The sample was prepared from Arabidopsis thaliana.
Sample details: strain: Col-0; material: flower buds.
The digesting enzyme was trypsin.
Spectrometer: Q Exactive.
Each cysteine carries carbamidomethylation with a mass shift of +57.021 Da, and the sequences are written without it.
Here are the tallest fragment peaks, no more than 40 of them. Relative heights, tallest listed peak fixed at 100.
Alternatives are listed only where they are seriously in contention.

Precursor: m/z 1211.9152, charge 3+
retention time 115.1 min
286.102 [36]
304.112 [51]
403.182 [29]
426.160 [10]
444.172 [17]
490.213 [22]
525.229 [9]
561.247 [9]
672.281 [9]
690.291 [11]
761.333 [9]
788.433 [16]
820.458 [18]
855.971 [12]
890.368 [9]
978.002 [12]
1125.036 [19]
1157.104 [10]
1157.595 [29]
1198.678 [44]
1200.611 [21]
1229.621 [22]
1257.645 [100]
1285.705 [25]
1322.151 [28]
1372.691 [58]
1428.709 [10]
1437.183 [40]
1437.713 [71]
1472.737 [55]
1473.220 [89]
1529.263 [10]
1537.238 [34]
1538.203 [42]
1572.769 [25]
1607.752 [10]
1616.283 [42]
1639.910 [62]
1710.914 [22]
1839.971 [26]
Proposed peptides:
1) SSEVSAEAETEGGSSTAVDEAPKESPSLISALNVER, 99%
Mods: none
Molecular formula: C149H245N41O64
Mass error: +1.7 ppm
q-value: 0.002
Observed mass: 3632.724 Da
Peptide ends: one end was not made by the enzyme
Residues the ladder does not order: S1-E3, S15-V18, P22-E24, P26-I29, S30-N33, V34-R36
Ion assignments: 788.433 [y7+]; 1198.678 [y11+]; 1285.705 [y12+]; 1639.910 [y15+]; 820.458 [y15++]; 1710.914 [y16+]; 855.971 [y16++]; 1839.971 [y17+]; 978.002 [y18++]; 1157.104 [y22++]; 1200.611 [y23++]; 1257.645 [y25++]; 1322.151 [y26++]; 1372.691 [y27++]; 1437.183 [y28++]; 1472.737 [y29++]; 1537.238 [y30++]; 1572.769 [y31++]; 304.112 [b3+]; 403.182 [b4+]; 490.213 [b5+]; 561.247 [b6+]; 690.291 [b7+]; 761.333 [b8+]; 890.368 [b9+]; 1616.283 [b33++]; 1428.709 [y28-NH3++]; 286.102 [b3-H2O+]; 672.281 [b7-H2O+]; 1607.752 [b33-NH3++]